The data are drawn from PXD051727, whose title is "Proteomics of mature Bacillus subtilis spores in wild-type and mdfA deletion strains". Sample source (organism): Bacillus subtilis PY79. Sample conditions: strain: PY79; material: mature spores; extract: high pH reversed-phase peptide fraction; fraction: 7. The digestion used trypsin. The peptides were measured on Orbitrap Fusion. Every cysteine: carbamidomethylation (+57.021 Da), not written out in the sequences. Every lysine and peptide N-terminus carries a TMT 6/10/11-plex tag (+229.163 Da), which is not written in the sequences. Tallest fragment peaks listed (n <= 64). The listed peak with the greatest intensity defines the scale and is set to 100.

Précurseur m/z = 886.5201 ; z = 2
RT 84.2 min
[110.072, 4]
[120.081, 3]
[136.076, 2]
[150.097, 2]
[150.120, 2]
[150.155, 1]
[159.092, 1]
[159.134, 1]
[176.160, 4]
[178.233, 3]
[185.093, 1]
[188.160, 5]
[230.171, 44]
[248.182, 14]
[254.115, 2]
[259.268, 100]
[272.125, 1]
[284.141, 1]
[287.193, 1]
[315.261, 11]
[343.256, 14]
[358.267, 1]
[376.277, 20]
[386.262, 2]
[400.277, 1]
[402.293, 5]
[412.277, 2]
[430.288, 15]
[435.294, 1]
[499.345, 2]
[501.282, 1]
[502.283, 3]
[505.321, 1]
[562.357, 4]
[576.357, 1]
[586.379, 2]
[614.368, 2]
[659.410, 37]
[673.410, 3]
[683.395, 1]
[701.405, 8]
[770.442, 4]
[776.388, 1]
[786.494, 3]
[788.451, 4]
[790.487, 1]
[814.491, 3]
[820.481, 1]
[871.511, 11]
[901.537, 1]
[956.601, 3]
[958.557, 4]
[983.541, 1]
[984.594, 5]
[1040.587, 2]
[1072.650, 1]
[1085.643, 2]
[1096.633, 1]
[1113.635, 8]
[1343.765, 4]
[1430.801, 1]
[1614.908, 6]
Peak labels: {"y1": 376.277, "y2": 562.357, "y3": 659.410, "y4": 788.451, "y5": 901.537, "y6": 958.557, "b1": 343.256, "b2": 430.288, "b4": 614.368, "b5": 701.405, "b6": 814.491, "b7": 871.511, "b8": 984.594, "b9": 1113.635, "y1-H2O": 358.267, "y4-H2O": 770.442, "b2-H2O": 412.277, "b5-H2O": 683.395, "a1": 315.261, "a2": 402.293, "a3": 499.345, "a4": 586.379, "a5": 673.410, "a6": 786.494, "a8": 956.601, "a9": 1085.643, "int(SP)": 185.093, "int(SPS-H2O)": 254.115, "int(SPS)": 272.125, "int(PW)": 284.141, "imm W": 159.092, "whole tag": 230.171}
Candidate: LSPSSLGLEPWK (near certain)
Precursor error: -1.6 ppm | Explained intensity: 57% | Bond coverage: 10 of 11 | From protein: Putative NAD(P)H nitroreductase YfkO (yfkO, O34475) | Protein positions: 41-52 | Organism: Bacillus subtilis | Precursor neutral mass: 1771.026 Da | Residues the ladder does not order: P3-S4